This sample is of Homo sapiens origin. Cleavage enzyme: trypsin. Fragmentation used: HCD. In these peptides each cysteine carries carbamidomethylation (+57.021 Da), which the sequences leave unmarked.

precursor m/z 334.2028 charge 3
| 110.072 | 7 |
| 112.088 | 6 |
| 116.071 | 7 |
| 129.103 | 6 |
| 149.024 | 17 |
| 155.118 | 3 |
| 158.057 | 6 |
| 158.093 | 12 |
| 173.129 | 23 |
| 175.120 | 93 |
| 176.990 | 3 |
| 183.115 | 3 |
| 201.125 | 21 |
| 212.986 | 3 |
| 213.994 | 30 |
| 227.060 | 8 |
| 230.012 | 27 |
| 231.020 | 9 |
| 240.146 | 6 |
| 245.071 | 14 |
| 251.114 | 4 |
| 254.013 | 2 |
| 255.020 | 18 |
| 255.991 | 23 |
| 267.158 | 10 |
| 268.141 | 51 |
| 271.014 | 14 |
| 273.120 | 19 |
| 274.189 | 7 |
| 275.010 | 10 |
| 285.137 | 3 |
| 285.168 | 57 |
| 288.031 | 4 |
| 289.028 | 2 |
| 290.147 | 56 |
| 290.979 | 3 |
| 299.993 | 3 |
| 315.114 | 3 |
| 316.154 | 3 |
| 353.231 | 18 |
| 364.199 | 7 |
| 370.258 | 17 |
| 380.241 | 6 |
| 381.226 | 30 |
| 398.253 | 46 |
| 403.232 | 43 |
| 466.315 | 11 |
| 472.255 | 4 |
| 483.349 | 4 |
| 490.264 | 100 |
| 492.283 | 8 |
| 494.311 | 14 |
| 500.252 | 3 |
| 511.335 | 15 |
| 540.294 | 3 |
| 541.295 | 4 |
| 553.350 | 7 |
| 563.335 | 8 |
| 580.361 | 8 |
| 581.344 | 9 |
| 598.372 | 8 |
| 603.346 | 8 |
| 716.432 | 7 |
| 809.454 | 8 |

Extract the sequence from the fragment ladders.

Precursor record: m/z 334.2028 | charge 3+ | neutral mass 999.587 Da.

In the y series, reading runs from the C-terminus and begins at water plus a proton (19.018):
y1 175.120: +156.102 = R
y2 290.147: +115.027 = D
y3 403.232: +113.085 = L/I
y4 490.264: +87.032 = S
y5 603.346: +113.082 = L/I
y6 716.432: +113.086 = L/I
Delta (MH+ - last y): 284.16 = a gap (could be Q + R, in either order)

b series, read from the N-terminus, beginning at a proton (1.007):
b2 285.168: +284.161 = a gap (could be Q + R, in either order)
b3 398.253: +113.085 = L/I
b4 511.335: +113.082 = L/I
b5 598.372: +87.037 = S
How far from the last b ion to MH+ minus water? 384.21 = a gap that this step does not resolve

Result: [284.161]LLSLDR, incomplete where a mass is shown. Leu and Ile weigh the same, so both are written L.

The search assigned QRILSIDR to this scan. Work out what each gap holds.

QR accounts for the 284.161 gap (calc. 284.160).
Its calculated mass is 999.583 Da, and the precursor gives 999.587.

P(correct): 0.99
Fragment assignments:
* 112.09 = imm. R-NH3
* 158.09 = y1-NH3
* 173.13 = internal LS-CO
* 175.12 = y1
* 183.12 = internal LS-H2O
* 201.13 = internal LS
* 267.16 = b2-H2O
* 268.14 = b2-NH3
* 273.12 = y2-NH3
* 285.17 = b2
* 290.15 = y2
* 316.15 = internal SID
* 370.26 = a3
* 380.24 = b3-H2O
* 381.23 = b3-NH3
* 398.25 = b3
* 403.23 = y3
* 472.26 = y4-H2O
* 490.26 = y4
* 494.31 = b4-NH3
* 511.34 = b4
* 580.36 = b5-H2O
* 581.34 = b5-NH3
* 598.37 = b5
* 603.35 = y5
* 716.43 = y6
* 809.45 = b7-NH3